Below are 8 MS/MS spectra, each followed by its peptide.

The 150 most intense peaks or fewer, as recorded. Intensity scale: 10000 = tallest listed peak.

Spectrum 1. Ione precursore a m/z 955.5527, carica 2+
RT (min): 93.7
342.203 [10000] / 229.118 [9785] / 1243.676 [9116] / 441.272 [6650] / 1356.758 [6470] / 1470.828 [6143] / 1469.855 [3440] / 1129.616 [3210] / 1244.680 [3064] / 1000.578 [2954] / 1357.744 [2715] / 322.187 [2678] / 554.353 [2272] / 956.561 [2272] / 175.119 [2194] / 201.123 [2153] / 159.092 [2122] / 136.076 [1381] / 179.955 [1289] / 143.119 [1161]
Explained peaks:
175.119,y1
1000.578,y8
1129.616,y9
1243.676,y10
1356.758,y11
1469.855,y12
229.118,b2
342.203,b3
441.272,b4
554.353,b5
201.123,a2
1244.680,y10 iso1
What it could be: {"DLLVLLNEILEQVKDR": 0.99}
Share of listed intensity explained: 76%

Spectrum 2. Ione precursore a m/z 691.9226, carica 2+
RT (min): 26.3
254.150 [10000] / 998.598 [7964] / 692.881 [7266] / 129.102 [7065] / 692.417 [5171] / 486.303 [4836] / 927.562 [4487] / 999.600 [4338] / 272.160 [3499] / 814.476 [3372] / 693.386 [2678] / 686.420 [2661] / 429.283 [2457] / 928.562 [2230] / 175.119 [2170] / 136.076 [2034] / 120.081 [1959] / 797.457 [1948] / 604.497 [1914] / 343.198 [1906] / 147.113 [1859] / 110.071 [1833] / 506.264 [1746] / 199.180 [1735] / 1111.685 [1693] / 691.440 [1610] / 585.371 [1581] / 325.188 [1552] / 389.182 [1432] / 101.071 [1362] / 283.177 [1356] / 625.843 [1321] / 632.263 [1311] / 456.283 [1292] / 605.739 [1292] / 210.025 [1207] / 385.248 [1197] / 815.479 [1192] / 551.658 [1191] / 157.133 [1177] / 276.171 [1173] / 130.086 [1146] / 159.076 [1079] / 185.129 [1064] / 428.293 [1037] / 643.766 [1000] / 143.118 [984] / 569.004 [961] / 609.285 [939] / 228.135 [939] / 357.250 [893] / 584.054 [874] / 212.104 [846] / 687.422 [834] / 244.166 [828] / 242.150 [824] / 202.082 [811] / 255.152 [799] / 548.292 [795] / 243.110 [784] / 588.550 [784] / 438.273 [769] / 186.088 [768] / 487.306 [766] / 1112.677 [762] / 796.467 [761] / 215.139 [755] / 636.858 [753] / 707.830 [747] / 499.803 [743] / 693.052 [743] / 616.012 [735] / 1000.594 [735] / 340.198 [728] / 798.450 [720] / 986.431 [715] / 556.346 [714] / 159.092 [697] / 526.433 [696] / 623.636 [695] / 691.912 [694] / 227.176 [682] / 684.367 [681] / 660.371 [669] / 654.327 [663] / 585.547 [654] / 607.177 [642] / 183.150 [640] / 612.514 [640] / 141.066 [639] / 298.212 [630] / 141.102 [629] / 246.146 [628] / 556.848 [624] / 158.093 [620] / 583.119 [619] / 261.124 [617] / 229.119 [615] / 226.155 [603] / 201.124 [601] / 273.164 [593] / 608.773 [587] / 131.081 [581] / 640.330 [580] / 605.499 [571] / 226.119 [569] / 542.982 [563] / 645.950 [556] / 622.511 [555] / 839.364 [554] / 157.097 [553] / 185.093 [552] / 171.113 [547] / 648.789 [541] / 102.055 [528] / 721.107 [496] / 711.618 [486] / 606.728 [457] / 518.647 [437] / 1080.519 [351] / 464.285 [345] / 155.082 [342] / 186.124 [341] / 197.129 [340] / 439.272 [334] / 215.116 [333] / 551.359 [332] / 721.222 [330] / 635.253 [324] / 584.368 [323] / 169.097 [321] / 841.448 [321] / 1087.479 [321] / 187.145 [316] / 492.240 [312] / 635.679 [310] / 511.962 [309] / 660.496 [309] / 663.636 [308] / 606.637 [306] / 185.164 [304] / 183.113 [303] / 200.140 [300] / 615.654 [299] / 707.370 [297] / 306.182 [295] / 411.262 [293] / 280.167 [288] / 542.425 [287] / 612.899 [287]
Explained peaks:
147.113,y1
429.283,y4
486.303,y5
585.371,y6
686.420,y7
814.476,y8
927.562,y9
464.285,y9(2+)
998.598,y10
499.803,y10(2+)
1111.685,y11
556.346,y11(2+)
159.076,b2
272.160,b3
385.248,b4
456.283,b5
129.102,y1-18
130.086,y1-17
796.467,y8-18
797.457,y8-17
141.066,b2-18
254.150,b3-18
438.273,b5-18
551.359,b6-18
131.081,a2
244.166,a3
357.250,a4
155.082,internal GP
157.097,internal VG
157.133,internal IA-28
183.113,internal TV-18
185.129,internal IA
186.124,internal GK
187.145,internal TL-28
197.129,internal TL-18
199.180,internal LI-28
201.124,internal TV
212.104,internal GPG
215.139,internal TL
227.176,internal LI
242.150,internal IQ
283.177,internal PGK
298.212,internal LIA
325.188,internal IQT-18
340.198,internal GPGK
343.198,internal IQT
101.071,immonium Q
255.152,b3-18 iso1
273.164,b3 iso1
439.272,b5-18 iso1
487.306,y5 iso1
556.848,y11(2+) iso1
687.422,y7 iso1
815.479,y8 iso1
928.562,y9 iso1
999.600,y10 iso1
What it could be: {"GTLIAIQTVGPGKK": 0.99}
Share of listed intensity explained: 54%

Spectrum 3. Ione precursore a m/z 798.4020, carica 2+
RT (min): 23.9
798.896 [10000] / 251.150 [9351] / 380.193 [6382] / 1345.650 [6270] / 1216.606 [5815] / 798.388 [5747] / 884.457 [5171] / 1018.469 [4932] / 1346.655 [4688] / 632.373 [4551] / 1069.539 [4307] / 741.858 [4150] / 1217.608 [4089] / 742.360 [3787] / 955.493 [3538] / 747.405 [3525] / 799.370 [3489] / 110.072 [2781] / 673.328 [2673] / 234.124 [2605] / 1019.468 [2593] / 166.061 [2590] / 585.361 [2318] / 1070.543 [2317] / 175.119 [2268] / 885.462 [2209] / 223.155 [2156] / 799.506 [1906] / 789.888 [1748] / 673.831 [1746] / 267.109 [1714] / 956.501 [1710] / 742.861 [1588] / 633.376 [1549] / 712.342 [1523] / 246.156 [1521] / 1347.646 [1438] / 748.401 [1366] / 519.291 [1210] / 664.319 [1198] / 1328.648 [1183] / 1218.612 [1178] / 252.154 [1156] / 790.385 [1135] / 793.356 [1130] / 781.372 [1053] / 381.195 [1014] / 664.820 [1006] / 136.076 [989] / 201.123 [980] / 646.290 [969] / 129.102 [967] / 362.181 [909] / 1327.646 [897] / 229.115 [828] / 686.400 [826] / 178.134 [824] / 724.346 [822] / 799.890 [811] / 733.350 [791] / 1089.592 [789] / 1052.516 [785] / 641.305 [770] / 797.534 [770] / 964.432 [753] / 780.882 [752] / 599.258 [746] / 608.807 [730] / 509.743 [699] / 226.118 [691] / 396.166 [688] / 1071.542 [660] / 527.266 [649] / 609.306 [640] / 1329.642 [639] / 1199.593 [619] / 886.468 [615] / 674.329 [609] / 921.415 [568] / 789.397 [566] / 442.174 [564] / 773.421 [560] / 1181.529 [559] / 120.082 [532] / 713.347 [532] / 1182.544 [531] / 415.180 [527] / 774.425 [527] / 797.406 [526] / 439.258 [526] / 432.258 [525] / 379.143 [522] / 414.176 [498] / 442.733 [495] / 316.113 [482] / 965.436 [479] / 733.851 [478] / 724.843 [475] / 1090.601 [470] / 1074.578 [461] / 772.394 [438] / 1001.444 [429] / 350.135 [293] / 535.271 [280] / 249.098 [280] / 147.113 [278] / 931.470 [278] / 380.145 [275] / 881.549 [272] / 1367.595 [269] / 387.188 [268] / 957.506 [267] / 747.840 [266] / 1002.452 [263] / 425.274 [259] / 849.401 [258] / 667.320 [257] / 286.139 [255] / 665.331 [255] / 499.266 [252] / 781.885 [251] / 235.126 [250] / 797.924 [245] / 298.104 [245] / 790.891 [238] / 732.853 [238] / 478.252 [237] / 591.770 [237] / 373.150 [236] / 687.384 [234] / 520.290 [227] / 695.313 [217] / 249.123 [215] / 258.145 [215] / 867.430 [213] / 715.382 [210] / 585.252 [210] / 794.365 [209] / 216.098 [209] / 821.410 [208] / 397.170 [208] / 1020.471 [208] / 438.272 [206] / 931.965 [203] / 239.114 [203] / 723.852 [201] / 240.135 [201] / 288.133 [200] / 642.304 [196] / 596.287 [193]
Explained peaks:
175.119,y1
246.156,y2
432.258,y4
519.291,y5
632.373,y6
747.405,y7
884.457,y8
442.733,y8(2+)
955.493,y9
478.252,y9(2+)
1069.539,y10
535.271,y10(2+)
1216.606,y11
608.807,y11(2+)
1345.650,y12
673.328,y12(2+)
741.858,y13(2+)
251.150,b2
380.193,b3
527.266,b4
641.305,b5
712.342,b6
849.401,b7
964.432,b8
867.430,y8-17
1052.516,y10-17
1327.646,y12-18
664.319,y12-18(2+)
732.853,y13-18(2+)
733.350,y13-17(2+)
362.181,b3-18
695.313,b6-17
223.155,a2
499.266,a4
821.410,a7
789.397,prec-18(2+)
789.888,prec-17(2+)
201.123,internal LS
239.114,internal HE-28
240.135,internal SVA-18
249.098,internal HE-18
258.145,internal SVA
267.109,internal HE
396.166,internal HEF-18
414.176,internal HEF
110.072,immonium H
120.082,immonium F
252.154,b2 iso1
381.195,b3 iso1
397.170,internal HEF-18 iso1
520.290,y5 iso1
609.306,y11(2+) iso1
633.376,y6 iso1
642.304,b5 iso1
664.820,y12-18(2+) iso1
673.831,y12(2+) iso1
674.329,y12(2+) iso2
713.347,b6 iso1
733.851,y13-17(2+) iso1
742.360,y13(2+) iso1
742.861,y13(2+) iso2
790.385,prec-17(2+) iso1
790.891,prec-17(2+) iso2
885.462,y8 iso1
886.468,y8 iso2
956.501,y9 iso1
957.506,y9 iso2
965.436,b8 iso1
1070.543,y10 iso1
1071.542,y10 iso2
1217.608,y11 iso1
1218.612,y11 iso2
1328.648,y12-18 iso1
1329.642,y12-18 iso2
1346.655,y12 iso1
What it could be: {"LHEFNAHDLSSVAR": 0.99}
Share of listed intensity explained: 64%

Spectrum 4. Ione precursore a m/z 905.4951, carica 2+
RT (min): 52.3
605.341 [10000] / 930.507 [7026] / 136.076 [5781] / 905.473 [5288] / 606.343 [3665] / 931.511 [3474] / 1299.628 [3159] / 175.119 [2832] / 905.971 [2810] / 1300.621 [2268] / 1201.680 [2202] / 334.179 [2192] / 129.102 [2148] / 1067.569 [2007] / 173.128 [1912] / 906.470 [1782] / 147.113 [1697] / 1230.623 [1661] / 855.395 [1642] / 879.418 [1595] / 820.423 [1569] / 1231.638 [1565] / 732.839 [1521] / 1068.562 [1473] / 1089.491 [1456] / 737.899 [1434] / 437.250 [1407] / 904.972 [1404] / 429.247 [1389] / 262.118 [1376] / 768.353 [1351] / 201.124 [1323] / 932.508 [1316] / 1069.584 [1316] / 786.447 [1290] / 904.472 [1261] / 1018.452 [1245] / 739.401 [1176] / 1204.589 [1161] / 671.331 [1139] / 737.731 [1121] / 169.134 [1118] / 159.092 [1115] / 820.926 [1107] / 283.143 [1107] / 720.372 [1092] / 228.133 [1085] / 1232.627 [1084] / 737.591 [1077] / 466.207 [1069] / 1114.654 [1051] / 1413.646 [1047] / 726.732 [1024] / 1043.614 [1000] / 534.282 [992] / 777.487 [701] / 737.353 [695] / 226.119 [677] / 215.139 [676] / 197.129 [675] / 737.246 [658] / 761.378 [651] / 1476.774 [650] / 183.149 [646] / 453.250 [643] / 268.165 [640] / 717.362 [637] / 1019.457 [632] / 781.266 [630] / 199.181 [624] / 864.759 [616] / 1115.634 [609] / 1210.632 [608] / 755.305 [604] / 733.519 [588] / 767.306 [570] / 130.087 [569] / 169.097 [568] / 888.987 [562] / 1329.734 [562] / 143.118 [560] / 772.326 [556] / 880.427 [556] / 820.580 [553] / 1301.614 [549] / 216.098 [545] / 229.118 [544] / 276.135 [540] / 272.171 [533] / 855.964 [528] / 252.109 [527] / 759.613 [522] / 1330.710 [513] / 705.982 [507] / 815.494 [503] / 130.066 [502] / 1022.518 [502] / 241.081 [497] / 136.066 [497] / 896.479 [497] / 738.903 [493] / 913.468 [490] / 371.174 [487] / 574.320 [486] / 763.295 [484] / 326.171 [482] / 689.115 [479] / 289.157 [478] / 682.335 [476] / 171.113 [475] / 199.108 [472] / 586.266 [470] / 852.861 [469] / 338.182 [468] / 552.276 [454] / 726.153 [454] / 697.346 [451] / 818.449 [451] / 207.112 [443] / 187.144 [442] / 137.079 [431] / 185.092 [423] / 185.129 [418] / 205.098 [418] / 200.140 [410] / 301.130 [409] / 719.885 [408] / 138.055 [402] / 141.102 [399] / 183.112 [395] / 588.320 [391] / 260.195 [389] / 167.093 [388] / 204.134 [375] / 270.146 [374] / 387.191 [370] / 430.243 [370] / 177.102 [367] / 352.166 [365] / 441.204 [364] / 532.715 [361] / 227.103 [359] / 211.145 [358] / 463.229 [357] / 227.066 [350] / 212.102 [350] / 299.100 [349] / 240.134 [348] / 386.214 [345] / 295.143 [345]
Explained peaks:
147.113,y1
260.195,y2
574.320,y5
815.494,y7
930.507,y8
1043.614,y9
1114.654,y10
1201.680,y11
1329.734,y12
820.423,y14(2+)
855.964,y15(2+)
171.113,b2
334.179,b3
129.102,y1-18
130.087,y1-17
463.229,b4-18
143.118,a2
896.479,prec-18(2+)
136.076,immonium Y
137.079,immonium Y iso1
820.926,y14(2+) iso1
931.511,y8 iso1
932.508,y8 iso2
What it could be: {"VAYFQSALDKLNEAIK": 0.99}
Share of listed intensity explained: 23%

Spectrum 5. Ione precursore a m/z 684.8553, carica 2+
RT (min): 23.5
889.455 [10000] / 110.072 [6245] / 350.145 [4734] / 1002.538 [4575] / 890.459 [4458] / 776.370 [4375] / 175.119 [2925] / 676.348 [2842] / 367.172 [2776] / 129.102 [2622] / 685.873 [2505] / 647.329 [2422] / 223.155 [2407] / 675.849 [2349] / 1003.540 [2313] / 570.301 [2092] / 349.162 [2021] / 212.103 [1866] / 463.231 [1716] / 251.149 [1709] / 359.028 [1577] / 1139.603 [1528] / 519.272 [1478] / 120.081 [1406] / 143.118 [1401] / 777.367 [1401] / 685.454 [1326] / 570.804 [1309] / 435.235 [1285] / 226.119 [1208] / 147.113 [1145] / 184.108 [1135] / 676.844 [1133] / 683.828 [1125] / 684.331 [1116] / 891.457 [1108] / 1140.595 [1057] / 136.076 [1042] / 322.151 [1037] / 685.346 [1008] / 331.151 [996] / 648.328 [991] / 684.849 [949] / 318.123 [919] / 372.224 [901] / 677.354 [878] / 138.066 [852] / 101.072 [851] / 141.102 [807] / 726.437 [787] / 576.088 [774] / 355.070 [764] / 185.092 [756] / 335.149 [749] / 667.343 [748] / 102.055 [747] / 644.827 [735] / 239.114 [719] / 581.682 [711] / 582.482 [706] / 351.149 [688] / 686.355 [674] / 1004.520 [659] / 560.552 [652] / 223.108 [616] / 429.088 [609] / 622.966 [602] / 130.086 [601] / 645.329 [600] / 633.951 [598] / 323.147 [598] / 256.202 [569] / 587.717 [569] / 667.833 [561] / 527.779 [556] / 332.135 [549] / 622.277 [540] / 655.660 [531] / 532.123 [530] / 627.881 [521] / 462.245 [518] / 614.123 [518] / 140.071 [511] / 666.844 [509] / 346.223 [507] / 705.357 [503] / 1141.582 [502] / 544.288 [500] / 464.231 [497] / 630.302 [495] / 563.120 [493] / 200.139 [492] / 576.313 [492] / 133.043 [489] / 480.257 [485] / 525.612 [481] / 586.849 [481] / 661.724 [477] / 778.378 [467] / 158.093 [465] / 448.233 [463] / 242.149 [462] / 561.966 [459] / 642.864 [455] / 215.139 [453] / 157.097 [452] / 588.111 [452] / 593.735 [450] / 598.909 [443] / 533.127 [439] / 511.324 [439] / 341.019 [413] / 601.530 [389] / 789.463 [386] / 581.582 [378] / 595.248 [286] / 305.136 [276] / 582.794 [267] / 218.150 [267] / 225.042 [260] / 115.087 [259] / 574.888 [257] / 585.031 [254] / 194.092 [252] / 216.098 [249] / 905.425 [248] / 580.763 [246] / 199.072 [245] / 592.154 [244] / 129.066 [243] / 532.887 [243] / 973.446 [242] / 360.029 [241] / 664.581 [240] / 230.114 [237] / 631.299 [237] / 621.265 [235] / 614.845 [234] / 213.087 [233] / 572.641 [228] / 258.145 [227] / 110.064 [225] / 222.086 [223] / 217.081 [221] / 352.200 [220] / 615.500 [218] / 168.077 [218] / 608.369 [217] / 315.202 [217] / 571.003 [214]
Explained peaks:
175.119,y1
335.149,y2
448.233,y3
519.272,y4
647.329,y5
776.370,y6
889.455,y7
1002.538,y8
1139.603,y9
570.301,y9(2+)
230.114,b2
367.172,b3
480.257,b4
158.093,y1-17
318.123,y2-17
630.302,y5-17
212.103,b2-18
213.087,b2-17
349.162,b3-18
350.145,b3-17
462.245,b4-18
463.231,b4-17
576.313,b5-17
705.357,b6-17
101.072,a1
675.849,prec-18(2+)
676.348,prec-17(2+)
223.155,internal HI-28
239.114,internal TH
251.149,internal HI
352.200,internal THI
102.055,immonium E
110.072,immonium H
133.043,immonium C(cam)
351.149,b3-17 iso1
464.231,b4-17 iso1
570.804,y9(2+) iso1
631.299,y5-17 iso1
648.328,y5 iso1
676.844,prec-17(2+) iso1
777.367,y6 iso1
890.459,y7 iso1
891.457,y7 iso2
1003.540,y8 iso1
What it could be: {"QTHILEQALC(cam)R": 0.99}
Share of listed intensity explained: 56%

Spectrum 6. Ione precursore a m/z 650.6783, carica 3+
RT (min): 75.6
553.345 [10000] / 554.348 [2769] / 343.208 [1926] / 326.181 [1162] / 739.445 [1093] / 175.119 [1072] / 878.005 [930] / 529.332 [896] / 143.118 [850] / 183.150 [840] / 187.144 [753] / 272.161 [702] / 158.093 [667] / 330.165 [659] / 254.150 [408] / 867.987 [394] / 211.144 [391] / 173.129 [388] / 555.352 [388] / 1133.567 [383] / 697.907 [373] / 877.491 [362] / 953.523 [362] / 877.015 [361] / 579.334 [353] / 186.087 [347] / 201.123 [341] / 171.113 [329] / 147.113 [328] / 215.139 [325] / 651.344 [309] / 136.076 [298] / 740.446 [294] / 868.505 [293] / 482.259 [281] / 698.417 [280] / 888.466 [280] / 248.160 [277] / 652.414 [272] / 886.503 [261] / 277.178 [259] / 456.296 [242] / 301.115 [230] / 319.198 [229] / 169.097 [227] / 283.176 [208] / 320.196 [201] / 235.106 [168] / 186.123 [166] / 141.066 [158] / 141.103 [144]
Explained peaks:
175.119,y1
343.208,y3
456.296,y4
553.345,y5
277.178,y5(2+)
652.414,y6
739.445,y7
886.503,y8
1133.567,y10
171.113,b2
272.161,b3
158.093,y1-17
326.181,y3-17
868.505,y8-18
254.150,b3-18
482.259,b5-18
143.118,a2
141.103,internal PA-28
169.097,internal PA
183.150,internal PL-28
187.144,internal IT-28
211.144,internal PL
215.139,internal IT
235.106,internal FS
330.165,internal TLD
554.348,y5 iso1
555.352,y5 iso2
740.446,y7 iso1
What it could be: {"GITLDLGFSC(cam)FSVPLPAR": 0.99}
Share of listed intensity explained: 77%

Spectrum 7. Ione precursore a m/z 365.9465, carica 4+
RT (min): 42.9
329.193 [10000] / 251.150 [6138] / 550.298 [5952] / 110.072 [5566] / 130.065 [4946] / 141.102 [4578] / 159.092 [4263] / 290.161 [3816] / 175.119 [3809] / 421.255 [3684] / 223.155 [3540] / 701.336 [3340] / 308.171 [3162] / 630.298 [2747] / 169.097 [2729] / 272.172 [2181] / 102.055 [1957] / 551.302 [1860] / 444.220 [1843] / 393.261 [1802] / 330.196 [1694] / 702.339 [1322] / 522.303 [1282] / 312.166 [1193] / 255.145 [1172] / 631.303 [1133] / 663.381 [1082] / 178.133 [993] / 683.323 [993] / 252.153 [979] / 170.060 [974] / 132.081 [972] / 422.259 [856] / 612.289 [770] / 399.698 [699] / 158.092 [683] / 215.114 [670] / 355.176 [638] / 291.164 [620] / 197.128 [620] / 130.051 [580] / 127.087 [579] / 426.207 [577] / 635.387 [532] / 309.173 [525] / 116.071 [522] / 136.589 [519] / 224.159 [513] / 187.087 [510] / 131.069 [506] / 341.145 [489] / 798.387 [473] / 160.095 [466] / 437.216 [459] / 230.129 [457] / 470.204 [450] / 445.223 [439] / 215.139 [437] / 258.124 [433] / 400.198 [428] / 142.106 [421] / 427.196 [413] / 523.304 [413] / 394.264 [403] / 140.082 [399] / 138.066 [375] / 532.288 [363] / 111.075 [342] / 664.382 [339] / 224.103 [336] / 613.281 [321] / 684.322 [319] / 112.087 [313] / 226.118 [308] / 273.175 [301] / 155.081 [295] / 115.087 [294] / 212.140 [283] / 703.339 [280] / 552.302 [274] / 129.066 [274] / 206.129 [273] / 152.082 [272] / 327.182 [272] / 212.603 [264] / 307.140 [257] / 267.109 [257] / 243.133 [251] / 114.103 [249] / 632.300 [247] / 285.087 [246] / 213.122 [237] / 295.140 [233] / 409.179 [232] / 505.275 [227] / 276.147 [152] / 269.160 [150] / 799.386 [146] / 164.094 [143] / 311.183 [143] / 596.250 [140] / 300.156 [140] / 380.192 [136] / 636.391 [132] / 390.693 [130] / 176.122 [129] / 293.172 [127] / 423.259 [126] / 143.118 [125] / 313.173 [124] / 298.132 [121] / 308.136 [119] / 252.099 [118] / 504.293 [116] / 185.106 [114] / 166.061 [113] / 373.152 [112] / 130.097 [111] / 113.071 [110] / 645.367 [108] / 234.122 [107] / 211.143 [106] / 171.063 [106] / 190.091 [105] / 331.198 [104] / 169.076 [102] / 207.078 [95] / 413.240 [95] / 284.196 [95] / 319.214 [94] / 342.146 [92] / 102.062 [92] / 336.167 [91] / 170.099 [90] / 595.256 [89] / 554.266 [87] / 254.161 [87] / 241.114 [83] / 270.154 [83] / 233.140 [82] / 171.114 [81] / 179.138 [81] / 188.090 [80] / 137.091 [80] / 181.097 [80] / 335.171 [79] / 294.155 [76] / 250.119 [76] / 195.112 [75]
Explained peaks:
175.119,y1
272.172,y2
136.589,y2(2+)
329.193,y3
444.220,y4
630.298,y5
701.336,y6
798.387,y7
399.698,y7(2+)
251.150,b2
308.171,b3
421.255,b4
550.298,b5
663.381,b6
158.092,y1-17
254.161,y2-18
255.145,y2-17
311.183,y3-18
312.166,y3-17
426.207,y4-18
427.196,y4-17
612.289,y5-18
307.140,y5-17(2+)
683.323,y6-18
390.693,y7-18(2+)
233.140,b2-18
290.161,b3-18
532.288,b5-18
645.367,b6-18
223.155,a2
393.261,a4
522.303,a5
635.387,a6
127.087,internal GP-28
141.102,internal PA-28
143.118,internal LG-28
155.081,internal GP
169.097,internal PA
171.114,internal LG
211.143,internal IP
215.139,internal LE-28
230.129,internal AW-28
243.133,internal LE
258.124,internal AW
284.196,internal LGL
300.156,internal GLE
355.176,internal PAW
373.152,internal AWD
413.240,internal LGLE
470.204,internal PAWD
102.055,immonium E
110.072,immonium H
112.087,immonium R-17
159.092,immonium W
111.075,immonium H iso1
137.091,y2(2+) iso1
142.106,internal PA-28 iso1
160.095,immonium W iso1
170.099,internal PA iso1
176.122,y1 iso1
224.159,a2 iso1
252.153,b2 iso1
273.175,y2 iso1
291.164,b3-18 iso1
309.173,b3 iso1
330.196,y3 iso1
331.198,y3 iso2
394.264,a4 iso1
400.198,y7(2+) iso1
422.259,b4 iso1
423.259,b4 iso2
445.223,y4 iso1
523.304,a5 iso1
551.302,b5 iso1
552.302,b5 iso2
631.303,y5 iso1
636.391,a6 iso1
664.382,b6 iso1
684.322,y6-18 iso1
702.339,y6 iso1
703.339,y6 iso2
799.386,y7 iso1
What it could be: {"HLGLEIPAWDGPR": 0.99}
Share of listed intensity explained: 83%

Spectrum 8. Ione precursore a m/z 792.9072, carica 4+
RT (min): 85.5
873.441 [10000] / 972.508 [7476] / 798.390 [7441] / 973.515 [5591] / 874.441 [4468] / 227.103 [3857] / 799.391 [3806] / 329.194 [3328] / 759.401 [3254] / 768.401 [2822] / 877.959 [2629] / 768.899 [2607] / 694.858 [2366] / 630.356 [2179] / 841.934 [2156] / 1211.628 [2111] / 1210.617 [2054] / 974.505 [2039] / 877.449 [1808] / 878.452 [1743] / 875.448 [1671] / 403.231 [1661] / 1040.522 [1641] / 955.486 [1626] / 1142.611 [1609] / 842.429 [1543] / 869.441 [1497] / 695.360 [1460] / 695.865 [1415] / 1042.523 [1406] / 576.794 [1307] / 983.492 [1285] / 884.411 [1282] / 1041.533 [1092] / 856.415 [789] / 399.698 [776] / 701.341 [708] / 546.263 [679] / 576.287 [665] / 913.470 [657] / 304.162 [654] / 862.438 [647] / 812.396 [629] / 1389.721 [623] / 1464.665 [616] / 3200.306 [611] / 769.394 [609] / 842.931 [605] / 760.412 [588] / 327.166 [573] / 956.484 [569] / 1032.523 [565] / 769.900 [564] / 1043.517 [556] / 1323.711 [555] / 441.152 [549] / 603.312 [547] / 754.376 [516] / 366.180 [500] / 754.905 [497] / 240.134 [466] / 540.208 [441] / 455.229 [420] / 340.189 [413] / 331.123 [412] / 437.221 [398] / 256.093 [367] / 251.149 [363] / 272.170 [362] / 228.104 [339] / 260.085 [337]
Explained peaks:
304.162,y2
403.231,y3
630.356,y5
759.401,y6
873.441,y7
437.221,y7(2+)
972.508,y8
1142.611,y10
546.263,b9(2+)
694.858,b12(2+)
768.401,b13(2+)
841.934,b14(2+)
877.449,b15(2+)
1042.523,b19(2+)
856.415,y7-17
955.486,y8-17
974.505,y18-17(2+)
251.149,internal HI
331.123,internal ASDG
366.180,internal AFF
695.360,b12(2+) iso1
695.865,b12(2+) iso2
768.899,b13(2+) iso1
842.429,b14(2+) iso1
842.931,b14(2+) iso2
874.441,y7 iso1
875.448,y7 iso2
877.959,b15(2+) iso1
956.484,y8-17 iso1
973.515,y8 iso1
What it could be: {"ADEKYFISHILAFFAASDGIVNENLVER": 0.90}
Share of listed intensity explained: 58%

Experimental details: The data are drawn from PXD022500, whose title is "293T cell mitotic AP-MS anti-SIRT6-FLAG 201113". The sample comes from Homo sapiens. Conditions of this sample: strain: HEK293T; material: cells; treatment: paclitaxel (mitotic arrest); time: mitosis; medium: DMEM with 10% fetal bovine serum; extract: anti-FLAG immunoprecipitation, in-gel digest. The peptides come from proteins digested with trypsin. Tandem mass spectra were obtained on Q Exactive HF by means of HCD fragmentation.